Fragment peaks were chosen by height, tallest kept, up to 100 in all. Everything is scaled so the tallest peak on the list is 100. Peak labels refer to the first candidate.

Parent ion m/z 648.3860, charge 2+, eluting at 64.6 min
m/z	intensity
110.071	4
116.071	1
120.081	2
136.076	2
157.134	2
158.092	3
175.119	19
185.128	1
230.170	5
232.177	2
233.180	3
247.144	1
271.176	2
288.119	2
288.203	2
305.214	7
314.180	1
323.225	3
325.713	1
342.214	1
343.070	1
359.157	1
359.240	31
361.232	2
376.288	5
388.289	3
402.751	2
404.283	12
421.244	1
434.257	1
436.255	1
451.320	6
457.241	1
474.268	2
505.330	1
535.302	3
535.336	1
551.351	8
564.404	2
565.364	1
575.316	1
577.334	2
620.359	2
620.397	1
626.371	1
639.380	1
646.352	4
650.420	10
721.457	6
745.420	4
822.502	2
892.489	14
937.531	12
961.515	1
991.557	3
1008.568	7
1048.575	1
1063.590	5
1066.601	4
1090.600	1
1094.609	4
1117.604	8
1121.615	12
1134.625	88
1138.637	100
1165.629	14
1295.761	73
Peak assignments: 175.119 y1 +R, 288.203 y2 +I, 359.240 y3 +A, 474.268 y4 +D, 575.316 y5 +T, 646.352 y6 +A, 745.420 y7 +V, 892.489 y8 +F, 404.283 b1 +[+304.2071]-V, 551.351 b2 +F, 650.420 b3 +V, 721.457 b4 +A, 822.502 b5 +T, 937.531 b6 +D, 1008.568 b7 +A, 158.092 y1-NH3, 271.176 y2-NH3, 342.214 y3-NH3, 457.241 y4-NH3, 376.288 a1, 639.380 precursor-H2O 2+, 1295.761 precursor, 288.119 internal ATD, 359.157 internal ATDA, 120.081 immonium F, 305.214 whole tag
ID: [+304.2071]-VFVATDAIR 0.99
Modifications: a TMTpro tag on the N-terminus
Theoretical neutral mass: 1294.7570 Da
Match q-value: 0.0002
From protein: GDP-fucose protein O-fucosyltransferase 2 (Pofut2, D3ZUN5)
Protein positions: 442-450
Organism: Rattus norvegicus
Observed mass: 1294.757 Da
Residues the ladder does not order: none

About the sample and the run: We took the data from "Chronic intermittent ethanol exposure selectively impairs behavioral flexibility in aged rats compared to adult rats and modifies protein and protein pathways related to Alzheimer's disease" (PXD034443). The sample analysed here came from Rattus norvegicus. Experimental condition: material: hippocampus; time: aged (70 weeks old at start); tmt mix: ethanol gavage and water gavage rats; fraction: 9. Proteins were subjected to digestion with trypsin. Instrument of acquisition: Q Exactive HF.